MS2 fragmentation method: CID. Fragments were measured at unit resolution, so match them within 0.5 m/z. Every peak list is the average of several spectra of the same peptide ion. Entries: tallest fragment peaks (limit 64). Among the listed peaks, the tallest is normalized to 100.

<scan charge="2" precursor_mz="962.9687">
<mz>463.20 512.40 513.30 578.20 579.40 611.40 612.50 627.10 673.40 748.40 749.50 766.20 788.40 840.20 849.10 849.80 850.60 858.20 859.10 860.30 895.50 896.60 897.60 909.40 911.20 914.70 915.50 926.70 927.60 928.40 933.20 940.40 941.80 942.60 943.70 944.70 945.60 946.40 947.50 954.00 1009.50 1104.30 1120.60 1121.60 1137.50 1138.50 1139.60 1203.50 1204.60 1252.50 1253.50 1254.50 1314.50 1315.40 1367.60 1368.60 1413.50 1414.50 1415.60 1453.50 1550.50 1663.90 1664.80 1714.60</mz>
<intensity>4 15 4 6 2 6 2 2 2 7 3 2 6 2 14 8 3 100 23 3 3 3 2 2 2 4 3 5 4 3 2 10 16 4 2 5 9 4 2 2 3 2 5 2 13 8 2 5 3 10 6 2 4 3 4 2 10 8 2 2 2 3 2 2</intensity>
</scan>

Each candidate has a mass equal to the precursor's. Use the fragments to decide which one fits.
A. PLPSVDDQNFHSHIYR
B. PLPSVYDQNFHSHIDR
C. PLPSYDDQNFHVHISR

Answer: C, PLPSYDDQNFHVHISR. Matched b and y ion counts: 4 for A, 7 for B and 19 for C.

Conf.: confident
Ion assignments: y4 512.40 | y4 isotope 513.30 | y5 611.40 | y5 isotope 612.50 | y6 748.40 | y6 isotope 749.50 | b7 788.40 | y14-H2O++ 849.10 | y14++ 858.20 | y7 895.50 | y8 1009.50 | y9-NH3 1120.60 | y9-NH3 isotope 1121.60 | y9 1137.50 | y9 isotope 1138.50 | y10 1252.50 | y10 isotope 1253.50 | b11 1314.50 | b11 isotope 1315.40 | y11 1367.60 | y11 isotope 1368.60 | b12 1413.50 | b12 isotope 1414.50 | b13 1550.50 | b14 1663.90 | b14 isotope 1664.80